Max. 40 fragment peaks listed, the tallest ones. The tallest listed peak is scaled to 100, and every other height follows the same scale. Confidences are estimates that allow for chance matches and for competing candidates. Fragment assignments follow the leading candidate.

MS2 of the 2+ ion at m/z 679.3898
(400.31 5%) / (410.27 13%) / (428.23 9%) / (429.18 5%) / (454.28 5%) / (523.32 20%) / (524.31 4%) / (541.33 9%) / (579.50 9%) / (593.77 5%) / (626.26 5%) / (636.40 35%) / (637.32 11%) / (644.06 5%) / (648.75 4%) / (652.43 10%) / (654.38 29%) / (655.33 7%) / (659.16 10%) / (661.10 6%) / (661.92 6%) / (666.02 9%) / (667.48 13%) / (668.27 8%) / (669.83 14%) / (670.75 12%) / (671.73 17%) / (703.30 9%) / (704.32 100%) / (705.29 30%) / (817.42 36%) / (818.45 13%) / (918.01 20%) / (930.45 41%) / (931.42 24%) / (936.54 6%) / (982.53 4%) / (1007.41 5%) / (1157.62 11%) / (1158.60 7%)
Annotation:
| m/z | ion |
|---|---|
| 410.27 | b5-H2O |
| 428.23 | b5 |
| 523.32 | b6-H2O |
| 541.33 | b6 |
| 579.50 | y12++ |
| 636.40 | b7-H2O |
| 637.32 | b7-H2O 13C |
| 654.38 | b7 |
| 655.33 | b7 13C |
| 704.32 | y7 |
| 705.29 | y7 13C |
| 817.42 | y8 |
| 818.45 | y8 13C |
| 930.45 | y9 |
| 931.42 | y9 13C |
| 1157.62 | y12 |
| 1158.60 | y12 13C |
Top hit: TVGGILLPSSAQSK
ID confidence: 90%
PTMs: none | Calculated monoisotopic mass: 1356.7613 Da | Error: +2.8 ppm | Explained intensity: 69% | Backbone bonds with an ion: 4 of 13 | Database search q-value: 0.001 | Precursor neutral mass: 1356.765 Da

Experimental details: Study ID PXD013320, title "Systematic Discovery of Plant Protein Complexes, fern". Species sampled: Ceratopteris richardii. The sample: run type: fraction series; material: frond extract; extract: native extract, size exclusion chromatography. Digested with trypsin. The data come from Orbitrap Fusion. Fragment m/z values are accurate only to about 0.5.